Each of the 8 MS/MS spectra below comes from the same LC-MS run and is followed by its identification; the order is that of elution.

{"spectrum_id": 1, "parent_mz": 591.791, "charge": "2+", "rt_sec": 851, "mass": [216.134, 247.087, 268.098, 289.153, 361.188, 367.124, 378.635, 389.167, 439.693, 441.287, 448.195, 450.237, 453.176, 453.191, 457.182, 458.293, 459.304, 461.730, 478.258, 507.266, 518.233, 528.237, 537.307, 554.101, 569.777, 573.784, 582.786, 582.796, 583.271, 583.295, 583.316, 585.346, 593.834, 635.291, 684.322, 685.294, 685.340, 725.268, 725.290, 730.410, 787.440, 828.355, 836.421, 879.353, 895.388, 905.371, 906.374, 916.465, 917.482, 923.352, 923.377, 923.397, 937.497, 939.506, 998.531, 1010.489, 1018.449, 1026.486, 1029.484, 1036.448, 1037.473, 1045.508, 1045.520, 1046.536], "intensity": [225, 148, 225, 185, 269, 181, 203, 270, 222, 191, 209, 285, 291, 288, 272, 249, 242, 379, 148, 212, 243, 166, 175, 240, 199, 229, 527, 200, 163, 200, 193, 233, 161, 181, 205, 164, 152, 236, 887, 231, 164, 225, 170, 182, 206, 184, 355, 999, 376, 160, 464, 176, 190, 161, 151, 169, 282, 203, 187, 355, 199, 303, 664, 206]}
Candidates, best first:
1. HEEGSANPTLK - 99%
Formula: C49H79N15O19 | Matched intensity: 36% | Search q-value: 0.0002
Explained peaks: b4 (453.176) | b9-H2O++ (453.191) | y4 (458.293) | parent-H2O++ (582.786) | parent-NH3++ (583.271) | b7 (725.290) | y7 (730.410) | y8 (787.440) | a9 (895.388) | b9-H2O (905.371) | b9-NH3 (906.374) | y9 (916.465) | b9 (923.377) | b10-H2O (1018.449) | y10 (1045.520)

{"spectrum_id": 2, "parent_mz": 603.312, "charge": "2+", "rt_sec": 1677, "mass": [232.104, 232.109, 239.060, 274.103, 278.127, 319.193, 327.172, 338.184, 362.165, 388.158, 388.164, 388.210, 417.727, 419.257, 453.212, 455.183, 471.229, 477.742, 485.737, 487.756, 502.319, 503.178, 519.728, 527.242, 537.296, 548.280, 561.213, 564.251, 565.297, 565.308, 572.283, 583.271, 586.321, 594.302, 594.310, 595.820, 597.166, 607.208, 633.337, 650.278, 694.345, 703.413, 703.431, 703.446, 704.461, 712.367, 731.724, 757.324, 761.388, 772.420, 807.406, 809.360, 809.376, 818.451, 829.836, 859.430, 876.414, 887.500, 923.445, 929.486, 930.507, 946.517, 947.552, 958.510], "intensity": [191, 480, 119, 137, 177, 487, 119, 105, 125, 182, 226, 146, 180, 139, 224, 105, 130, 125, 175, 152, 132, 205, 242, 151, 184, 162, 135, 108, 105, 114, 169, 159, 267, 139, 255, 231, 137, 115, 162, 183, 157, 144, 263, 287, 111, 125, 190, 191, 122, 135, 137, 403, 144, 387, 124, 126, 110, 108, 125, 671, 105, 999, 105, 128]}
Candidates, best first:
1. C(cam)VQDGTIITAK - 90%
Formula: C50H88N14O18S | Matched intensity: 33% | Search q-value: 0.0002
Explained peaks: a2 (232.109) | int DGT (274.103) | y3 (319.193) | b3 (388.164) | parent-H2O++ (594.310) | y7 (703.431) | b7-NH3 (757.324) | y8 (818.451) | y9-NH3 (929.486) | y9 (946.517)

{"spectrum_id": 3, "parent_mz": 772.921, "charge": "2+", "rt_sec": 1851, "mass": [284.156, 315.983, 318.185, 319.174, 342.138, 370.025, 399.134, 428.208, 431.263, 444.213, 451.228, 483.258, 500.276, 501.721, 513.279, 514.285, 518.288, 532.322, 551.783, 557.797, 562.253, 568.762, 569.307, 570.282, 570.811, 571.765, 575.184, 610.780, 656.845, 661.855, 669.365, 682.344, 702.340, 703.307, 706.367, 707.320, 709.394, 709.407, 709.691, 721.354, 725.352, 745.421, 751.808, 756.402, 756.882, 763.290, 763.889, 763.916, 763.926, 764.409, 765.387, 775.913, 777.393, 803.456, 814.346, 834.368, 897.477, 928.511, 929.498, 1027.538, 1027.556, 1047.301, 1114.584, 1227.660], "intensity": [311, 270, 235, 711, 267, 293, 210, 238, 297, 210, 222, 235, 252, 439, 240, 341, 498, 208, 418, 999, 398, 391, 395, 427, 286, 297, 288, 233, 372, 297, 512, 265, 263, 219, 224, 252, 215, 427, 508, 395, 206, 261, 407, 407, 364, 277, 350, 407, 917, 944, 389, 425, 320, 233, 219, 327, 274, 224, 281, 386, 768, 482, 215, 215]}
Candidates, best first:
1. ERNIGVSTAVSIGNK - 90%
Formula: C64H113N21O23 | Matched intensity: 27% | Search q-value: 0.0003
Explained peaks: y4 (431.263) | y5-H2O (500.276) | b4 (513.279) | b10++ (514.285) | y5 (518.288) | b11++ (557.797) | b6 (669.365) | b7 (756.402) | parent-H2O++ (763.916) | parent-NH3++ (764.409) | b10 (1027.556) | b11 (1114.584) | b12 (1227.660)

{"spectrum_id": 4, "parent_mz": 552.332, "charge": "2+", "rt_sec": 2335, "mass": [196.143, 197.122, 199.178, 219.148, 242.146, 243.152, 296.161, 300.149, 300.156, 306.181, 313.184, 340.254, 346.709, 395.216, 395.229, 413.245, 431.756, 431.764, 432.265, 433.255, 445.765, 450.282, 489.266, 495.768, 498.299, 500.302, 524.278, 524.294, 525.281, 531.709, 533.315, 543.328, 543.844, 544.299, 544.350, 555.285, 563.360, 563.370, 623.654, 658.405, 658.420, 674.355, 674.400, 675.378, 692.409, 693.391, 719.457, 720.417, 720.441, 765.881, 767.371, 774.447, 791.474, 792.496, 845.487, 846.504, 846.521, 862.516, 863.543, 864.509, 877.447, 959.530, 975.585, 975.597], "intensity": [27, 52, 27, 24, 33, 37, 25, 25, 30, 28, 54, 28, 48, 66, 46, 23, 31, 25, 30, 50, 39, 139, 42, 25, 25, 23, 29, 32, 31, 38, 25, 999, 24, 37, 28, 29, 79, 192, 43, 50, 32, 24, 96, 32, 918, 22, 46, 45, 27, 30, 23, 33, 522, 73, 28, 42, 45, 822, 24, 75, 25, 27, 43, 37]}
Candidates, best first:
1. QLAVEIFKR - 99%
Formula: C51H86N14O13 | Matched intensity: 73% | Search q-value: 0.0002
Explained peaks: b2 (242.146) | b3-NH3 (296.161) | int AVE (300.156) | b3 (313.184) | y5++ (346.709) | b4-NH3 (395.229) | y7++ (431.764) | y3-NH3 (433.255) | y3 (450.282) | b5-NH3 (524.278) | parent-H2O++ (543.328) | y4 (563.370) | y5-H2O (674.400) | y5-NH3 (675.378) | y5 (692.409) | y6-NH3 (774.447) | y6 (791.474) | y7-NH3 (845.487) | y7 (862.516) | y8 (975.597)

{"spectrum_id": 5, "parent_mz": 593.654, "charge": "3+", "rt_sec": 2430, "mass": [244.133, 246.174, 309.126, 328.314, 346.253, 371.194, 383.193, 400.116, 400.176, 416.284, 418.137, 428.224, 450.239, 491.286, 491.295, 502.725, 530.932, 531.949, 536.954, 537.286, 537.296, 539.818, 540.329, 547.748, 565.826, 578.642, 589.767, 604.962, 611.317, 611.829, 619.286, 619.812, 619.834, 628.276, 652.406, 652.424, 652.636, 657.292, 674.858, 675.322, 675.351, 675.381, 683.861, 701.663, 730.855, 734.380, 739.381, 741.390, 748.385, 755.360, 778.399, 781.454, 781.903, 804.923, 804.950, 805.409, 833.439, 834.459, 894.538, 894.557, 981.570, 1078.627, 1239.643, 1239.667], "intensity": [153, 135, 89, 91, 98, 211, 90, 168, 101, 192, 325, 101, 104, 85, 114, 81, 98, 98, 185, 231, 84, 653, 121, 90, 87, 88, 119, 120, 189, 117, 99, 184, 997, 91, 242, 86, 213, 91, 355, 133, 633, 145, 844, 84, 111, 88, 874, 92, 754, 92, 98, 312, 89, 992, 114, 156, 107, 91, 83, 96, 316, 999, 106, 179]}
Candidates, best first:
1. GIIEQC(cam)PSIEHVAVVK - 99%
Formula: C78H131N21O24S | Matched intensity: 66% | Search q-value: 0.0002
Explained peaks: int IEQ (371.194) | y4 (416.284) | int EQC(cam) (418.137) | y9++ (491.286) | y14+++ (536.954) | y14+++ isotope (537.286) | y10++ (539.818) | y11-NH3++ (611.317) | y11++ (619.834) | y6 (652.406) | y12-H2O++ (674.858) | y12-NH3++ (675.351) | y12++ (683.861) | y13-H2O++ (739.381) | y13++ (748.385) | y7 (781.454) | y14++ (804.923) | y8 (894.538) | y9 (981.570) | y10 (1078.627)

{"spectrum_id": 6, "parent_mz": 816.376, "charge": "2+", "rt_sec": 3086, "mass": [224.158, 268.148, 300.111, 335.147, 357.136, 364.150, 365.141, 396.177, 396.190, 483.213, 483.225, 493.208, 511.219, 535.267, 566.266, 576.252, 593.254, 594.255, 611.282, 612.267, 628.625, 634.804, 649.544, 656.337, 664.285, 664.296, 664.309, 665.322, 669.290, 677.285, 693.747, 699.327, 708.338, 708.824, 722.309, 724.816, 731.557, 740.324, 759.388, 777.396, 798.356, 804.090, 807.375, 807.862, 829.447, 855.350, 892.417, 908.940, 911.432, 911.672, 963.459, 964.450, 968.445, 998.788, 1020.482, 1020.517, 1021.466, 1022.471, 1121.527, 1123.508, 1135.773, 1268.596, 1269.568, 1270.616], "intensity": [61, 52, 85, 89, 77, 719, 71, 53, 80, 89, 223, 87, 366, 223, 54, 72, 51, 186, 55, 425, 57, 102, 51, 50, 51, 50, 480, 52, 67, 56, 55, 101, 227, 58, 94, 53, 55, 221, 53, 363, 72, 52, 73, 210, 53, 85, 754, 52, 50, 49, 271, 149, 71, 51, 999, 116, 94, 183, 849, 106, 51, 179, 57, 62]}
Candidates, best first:
1. TDFFTGADIESLC(cam)R - 99%
Formula: C70H106N18O25S | Matched intensity: 75% | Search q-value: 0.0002
Explained peaks: y2 (335.147) | b3 (364.150) | int FFT (396.190) | a4 (483.225) | b4-H2O (493.208) | b4 (511.219) | y4 (535.267) | b5-H2O (594.255) | b5 (612.267) | y11++ (634.804) | y5 (664.309) | b6 (669.290) | y12-H2O++ (699.327) | y12++ (708.338) | b7-H2O (722.309) | b7 (740.324) | y6-H2O (759.388) | y6 (777.396) | parent-H2O++ (807.375) | parent-NH3++ (807.862) | b8 (855.350) | y7 (892.417) | y8 (963.459) | b9 (968.445) | y9 (1020.482) | y10 (1121.527) | y11 (1268.596)

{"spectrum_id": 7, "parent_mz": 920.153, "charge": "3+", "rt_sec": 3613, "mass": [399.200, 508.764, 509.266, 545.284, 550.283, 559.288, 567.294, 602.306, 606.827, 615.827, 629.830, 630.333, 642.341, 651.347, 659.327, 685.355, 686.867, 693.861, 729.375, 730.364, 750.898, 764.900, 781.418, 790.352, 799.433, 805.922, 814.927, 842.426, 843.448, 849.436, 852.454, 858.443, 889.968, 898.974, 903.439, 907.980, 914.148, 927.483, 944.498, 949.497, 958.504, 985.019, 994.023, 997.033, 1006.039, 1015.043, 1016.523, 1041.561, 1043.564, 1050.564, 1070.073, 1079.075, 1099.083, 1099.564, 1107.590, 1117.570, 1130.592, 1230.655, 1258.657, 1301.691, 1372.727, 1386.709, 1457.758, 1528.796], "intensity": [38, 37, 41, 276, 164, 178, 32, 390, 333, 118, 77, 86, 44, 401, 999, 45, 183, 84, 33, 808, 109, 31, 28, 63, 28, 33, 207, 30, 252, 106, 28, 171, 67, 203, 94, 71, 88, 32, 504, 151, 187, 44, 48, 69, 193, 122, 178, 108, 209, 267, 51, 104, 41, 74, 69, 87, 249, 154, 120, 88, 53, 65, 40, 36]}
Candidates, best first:
1. RMPLVQEYIQQFGIDPNRVWLR - 90%
Formula: C126H196N36O32S | Matched intensity: 30% | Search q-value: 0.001
Explained peaks: b8++ (509.266) | b10++ (629.830) | b10++ isotope (630.333) | b11-NH3++ (685.355) | y11++ (686.867) | b11++ (693.861) | y12++ (750.898) | y13-H2O++ (805.922) | y13++ (814.927) | b14-H2O++ (843.448) | b14++ (852.454) | parent-H2O+++ (914.148) | y15-NH3++ (944.498) | b16-H2O++ (949.497) | b16++ (958.504) | b9 (1130.592) | a10 (1230.655) | b10 (1258.657) | y21++ (1301.691) | y11 (1372.727) | b11 (1386.709)

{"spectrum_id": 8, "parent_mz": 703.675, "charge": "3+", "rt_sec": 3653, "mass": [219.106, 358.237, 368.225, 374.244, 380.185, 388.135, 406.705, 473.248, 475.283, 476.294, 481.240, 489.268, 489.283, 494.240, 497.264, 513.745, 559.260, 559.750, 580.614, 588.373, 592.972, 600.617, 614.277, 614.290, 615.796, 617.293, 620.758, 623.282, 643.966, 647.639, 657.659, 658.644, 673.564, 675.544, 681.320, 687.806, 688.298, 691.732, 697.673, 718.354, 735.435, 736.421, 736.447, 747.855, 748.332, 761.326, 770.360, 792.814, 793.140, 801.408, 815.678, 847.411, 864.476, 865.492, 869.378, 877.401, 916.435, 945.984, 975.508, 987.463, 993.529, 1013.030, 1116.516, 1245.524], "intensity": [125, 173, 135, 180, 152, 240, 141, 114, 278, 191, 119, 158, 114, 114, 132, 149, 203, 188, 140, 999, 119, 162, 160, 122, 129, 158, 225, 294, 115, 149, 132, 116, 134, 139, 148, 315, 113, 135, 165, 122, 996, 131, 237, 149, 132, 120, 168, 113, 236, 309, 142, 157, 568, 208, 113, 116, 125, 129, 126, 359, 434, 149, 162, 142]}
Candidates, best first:
1. FANFHLADAEEEFLTNLK - 99%
Formula: C97H141N23O30 | Matched intensity: 51% | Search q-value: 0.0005
Explained peaks: y6++ (368.225) | y3 (374.244) | int EEE (388.135) | y4 (475.283) | b9++ (494.240) | y8++ (497.264) | y5 (588.373) | b11-H2O++ (614.277) | b5 (617.293) | b11++ (623.282) | y12-H2O++ (681.320) | b12++ (687.806) | parent-H2O+++ (697.673) | y6 (735.435) | b13++ (761.326) | b7 (801.408) | y7 (864.476) | b8 (916.435) | y8-H2O (975.508) | b9 (987.463) | y8 (993.529) | b10 (1116.516)

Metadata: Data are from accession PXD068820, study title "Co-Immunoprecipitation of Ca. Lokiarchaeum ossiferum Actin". The specimen is from Candidatus Lokiarchaeum ossiferum. The sample: material: formaldehyde-crosslinked cell lysate; treatment: IgG beads (control); extract: immunoprecipitation, on-bead digest. Proteolysis: trypsin. For these measurements the instrument was timsTOF HT.